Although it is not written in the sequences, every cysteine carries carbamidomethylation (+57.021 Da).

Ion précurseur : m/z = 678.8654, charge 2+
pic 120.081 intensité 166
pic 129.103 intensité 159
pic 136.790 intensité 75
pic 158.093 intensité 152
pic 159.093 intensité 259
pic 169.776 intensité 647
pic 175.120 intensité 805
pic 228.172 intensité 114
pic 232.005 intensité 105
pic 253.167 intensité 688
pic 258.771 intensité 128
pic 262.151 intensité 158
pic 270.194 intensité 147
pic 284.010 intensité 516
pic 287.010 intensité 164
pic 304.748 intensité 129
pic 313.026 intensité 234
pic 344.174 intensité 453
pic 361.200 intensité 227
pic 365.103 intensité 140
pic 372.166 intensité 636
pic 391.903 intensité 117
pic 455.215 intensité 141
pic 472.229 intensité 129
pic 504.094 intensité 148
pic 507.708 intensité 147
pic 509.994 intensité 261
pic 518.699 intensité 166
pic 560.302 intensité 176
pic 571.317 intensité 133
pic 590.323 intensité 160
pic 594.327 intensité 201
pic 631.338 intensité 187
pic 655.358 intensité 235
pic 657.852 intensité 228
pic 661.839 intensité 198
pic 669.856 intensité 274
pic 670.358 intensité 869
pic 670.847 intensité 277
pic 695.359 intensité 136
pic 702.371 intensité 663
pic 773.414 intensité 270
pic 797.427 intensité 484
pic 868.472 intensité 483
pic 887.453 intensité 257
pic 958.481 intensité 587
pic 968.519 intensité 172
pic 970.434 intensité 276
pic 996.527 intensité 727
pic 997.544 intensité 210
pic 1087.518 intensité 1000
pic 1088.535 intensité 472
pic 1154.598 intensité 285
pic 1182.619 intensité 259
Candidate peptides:
#1 LREANAAAAQWR: 99%
Mods: none; Monoisotopic mass: 1355.7058 Da; Mass error: +7.7 ppm; Explained intensity: 57%; Protein's organism: Homo sapiens; Measured neutral mass: 1355.716 Da
Peaks accounted for: y1-NH3 = 158.093 | Imm-W = 159.093 | y1 = 175.120 | b2-NH3 = 253.167 | b2 = 270.194 | y2-NH3 = 344.174 | y2 = 361.200 | y3-NH3 = 472.229 | y4 = 560.302 | y5 = 631.338 | b6 = 655.358 | prec-H2O++ = 669.856 | prec-NH3++ = 670.358 | y6 = 702.371 | y7 = 773.414 | b8 = 797.427 | b9 = 868.472 | y8 = 887.453 | y9 = 958.481 | b10 = 996.527 | y10 = 1087.518 | b11 = 1182.619

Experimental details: Sampled organism(s): Homo sapiens. Fragmentation type: HCD.